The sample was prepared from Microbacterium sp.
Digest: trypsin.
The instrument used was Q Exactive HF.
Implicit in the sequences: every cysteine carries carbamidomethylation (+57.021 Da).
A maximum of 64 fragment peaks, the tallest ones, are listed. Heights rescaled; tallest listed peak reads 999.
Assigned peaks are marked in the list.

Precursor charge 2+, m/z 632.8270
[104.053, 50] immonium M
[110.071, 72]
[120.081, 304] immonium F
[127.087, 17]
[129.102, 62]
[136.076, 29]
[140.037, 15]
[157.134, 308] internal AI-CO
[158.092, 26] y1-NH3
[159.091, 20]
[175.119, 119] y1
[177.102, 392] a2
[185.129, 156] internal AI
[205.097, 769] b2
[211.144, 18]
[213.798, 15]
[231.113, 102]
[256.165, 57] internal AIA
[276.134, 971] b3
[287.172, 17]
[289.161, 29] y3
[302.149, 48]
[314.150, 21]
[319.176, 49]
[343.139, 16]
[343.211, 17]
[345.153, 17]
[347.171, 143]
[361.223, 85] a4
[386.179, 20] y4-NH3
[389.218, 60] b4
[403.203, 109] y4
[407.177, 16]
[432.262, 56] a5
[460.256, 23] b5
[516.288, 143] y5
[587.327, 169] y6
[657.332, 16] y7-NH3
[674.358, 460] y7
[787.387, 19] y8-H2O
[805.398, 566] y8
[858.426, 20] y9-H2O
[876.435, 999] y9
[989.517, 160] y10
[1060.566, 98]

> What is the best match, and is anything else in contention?
GFAIAMSALNGGR, 99%